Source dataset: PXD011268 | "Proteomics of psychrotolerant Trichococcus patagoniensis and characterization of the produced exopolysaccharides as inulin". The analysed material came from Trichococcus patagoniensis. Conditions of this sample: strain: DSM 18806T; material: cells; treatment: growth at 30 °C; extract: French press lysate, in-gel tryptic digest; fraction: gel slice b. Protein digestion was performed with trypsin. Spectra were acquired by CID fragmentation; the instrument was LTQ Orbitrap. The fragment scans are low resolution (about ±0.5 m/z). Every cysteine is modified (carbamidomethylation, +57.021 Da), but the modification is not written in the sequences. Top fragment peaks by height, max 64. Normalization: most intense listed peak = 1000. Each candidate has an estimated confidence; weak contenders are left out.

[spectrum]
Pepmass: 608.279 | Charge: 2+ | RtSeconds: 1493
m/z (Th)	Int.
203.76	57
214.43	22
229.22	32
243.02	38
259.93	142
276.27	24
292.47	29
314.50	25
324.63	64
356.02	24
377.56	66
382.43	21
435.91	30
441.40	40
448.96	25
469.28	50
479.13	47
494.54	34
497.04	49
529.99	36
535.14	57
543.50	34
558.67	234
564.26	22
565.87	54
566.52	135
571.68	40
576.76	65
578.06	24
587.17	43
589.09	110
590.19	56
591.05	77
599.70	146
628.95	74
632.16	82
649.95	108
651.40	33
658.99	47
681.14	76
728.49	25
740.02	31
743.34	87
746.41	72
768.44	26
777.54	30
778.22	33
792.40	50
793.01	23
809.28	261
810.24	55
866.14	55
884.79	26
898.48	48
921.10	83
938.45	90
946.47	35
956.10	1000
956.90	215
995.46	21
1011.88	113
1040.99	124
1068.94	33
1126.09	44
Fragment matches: 259.93 is b2, 479.13 is y4, 535.14 is b4, 558.67 is y9^2+, 632.16 is b5-18, 649.95 is b5, 681.14 is y6, 809.28 is y7, 810.24 is y7 iso1, 866.14 is b7-18, 956.10 is y8, 956.90 is y8 iso1
Rank 1: VCFQDSFQGK (confidence 0.99)
PTMs: only the fixed ones | Explained intensity: 47% | Protein's organism: Trichococcus patagoniensis | Stretches of unproven order: F7-K10